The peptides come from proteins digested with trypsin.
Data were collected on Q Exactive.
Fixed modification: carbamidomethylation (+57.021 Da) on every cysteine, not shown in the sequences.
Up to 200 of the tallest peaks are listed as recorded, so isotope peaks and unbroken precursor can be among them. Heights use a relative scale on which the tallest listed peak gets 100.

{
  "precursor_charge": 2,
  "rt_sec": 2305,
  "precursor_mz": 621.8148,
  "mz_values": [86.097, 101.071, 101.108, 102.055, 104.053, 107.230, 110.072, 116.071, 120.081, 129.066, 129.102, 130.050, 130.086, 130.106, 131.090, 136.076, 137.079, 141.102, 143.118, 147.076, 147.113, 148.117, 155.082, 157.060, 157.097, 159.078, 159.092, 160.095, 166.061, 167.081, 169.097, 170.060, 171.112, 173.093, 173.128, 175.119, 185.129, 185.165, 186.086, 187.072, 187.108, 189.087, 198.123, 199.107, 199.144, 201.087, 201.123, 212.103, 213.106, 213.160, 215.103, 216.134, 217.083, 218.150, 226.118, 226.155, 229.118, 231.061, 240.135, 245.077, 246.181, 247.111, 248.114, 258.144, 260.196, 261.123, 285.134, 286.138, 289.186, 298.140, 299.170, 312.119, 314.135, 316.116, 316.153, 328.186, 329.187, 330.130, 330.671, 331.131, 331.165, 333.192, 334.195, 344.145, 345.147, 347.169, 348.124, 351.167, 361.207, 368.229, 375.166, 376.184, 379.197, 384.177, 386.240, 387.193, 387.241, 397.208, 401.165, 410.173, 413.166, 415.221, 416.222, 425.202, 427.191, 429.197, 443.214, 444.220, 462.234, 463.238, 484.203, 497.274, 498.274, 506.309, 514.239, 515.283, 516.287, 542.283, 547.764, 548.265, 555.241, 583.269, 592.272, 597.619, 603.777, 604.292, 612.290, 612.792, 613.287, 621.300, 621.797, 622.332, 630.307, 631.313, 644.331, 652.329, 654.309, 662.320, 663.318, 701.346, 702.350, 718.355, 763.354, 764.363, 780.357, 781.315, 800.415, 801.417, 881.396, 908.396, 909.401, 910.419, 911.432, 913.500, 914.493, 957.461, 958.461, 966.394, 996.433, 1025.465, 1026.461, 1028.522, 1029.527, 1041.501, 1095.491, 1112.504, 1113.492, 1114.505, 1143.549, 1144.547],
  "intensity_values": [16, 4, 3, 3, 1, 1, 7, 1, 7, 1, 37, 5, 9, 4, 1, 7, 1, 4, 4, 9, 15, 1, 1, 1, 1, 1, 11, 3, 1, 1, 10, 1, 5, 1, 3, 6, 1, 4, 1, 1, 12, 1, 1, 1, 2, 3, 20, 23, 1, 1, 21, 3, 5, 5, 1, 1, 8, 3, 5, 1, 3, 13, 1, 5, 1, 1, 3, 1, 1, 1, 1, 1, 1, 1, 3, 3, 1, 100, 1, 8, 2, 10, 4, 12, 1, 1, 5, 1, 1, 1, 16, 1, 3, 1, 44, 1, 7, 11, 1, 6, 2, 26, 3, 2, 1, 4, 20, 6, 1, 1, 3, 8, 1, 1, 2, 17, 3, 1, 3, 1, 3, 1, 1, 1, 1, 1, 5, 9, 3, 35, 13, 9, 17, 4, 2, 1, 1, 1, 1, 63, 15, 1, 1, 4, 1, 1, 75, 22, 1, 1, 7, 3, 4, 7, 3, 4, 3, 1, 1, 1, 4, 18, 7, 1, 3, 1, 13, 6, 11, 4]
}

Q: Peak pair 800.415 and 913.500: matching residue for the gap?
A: Between the peaks lies a gap of 113.085, matching leucine or isoleucine (L/I), for which the residue mass is 113.084.

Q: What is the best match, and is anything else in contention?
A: VDDIVADEPAAK 99%

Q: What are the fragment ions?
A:
* 86.10 = imm. L/I
* 101.11 = imm. K
* 102.06 = imm. E
* 129.10 = y1-H2O
* 130.09 = y1-NH3
* 130.11 = y1-H2O isotope
* 131.09 = y1-NH3 isotope
* 141.10 = int. PA-CO
* 143.12 = int. VA-CO
* 147.11 = y1
* 148.12 = y1 isotope
* 159.08 = int. AD-CO
* 169.10 = int. PA
* 171.11 = int. VA
* 185.17 = int. IV-CO
* 187.07 = int. AD
* 187.11 = a2
* 201.12 = y2-NH3
* 213.16 = int. IV
* 215.10 = b2
* 217.08 = int. DE-CO
* 218.15 = y2
* 229.12 = int. DI
* 231.06 = int. DD
* 240.14 = int. PAA
* 245.08 = int. DE
* 286.14 = int. VAD
* 289.19 = y3
* 298.14 = int. EPA
* 312.12 = b3-H2O
* 316.12 = int. ADE
* 328.19 = int. DIV
* 329.19 = int. DIV isotope
* 330.13 = b3
* 331.13 = b3 isotope
* 344.15 = int. DDI
* 345.15 = int. DDI isotope
* 368.23 = y4-H2O
* 386.24 = y4
* 387.24 = y4 isotope
* 413.17 = int. ADEP
* 415.22 = a4
* 416.22 = a4 isotope
* 425.20 = b4-H2O
* 443.21 = b4
* 444.22 = b4 isotope
* 497.27 = y5-H2O
* 498.27 = y5-H2O isotope
* 515.28 = y5
* 516.29 = y5 isotope
* 542.28 = b5
* 630.31 = y6
* 631.31 = y6 isotope
* 701.35 = y7
* 702.35 = y7 isotope
* 800.42 = y8
* 801.42 = y8 isotope
* 913.50 = y9
* 1028.52 = y10
* 1029.53 = y10 isotope
* 1143.55 = y11
* 1144.55 = y11 isotope

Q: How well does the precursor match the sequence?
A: Error in ppm: +0.9 (calculated m/z 621.8142).

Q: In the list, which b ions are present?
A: b2, b3, b4 and b5.

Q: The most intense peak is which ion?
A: m/z 330.130 is assigned as b3, that is, the first 3 residues (VDD), charge 1+.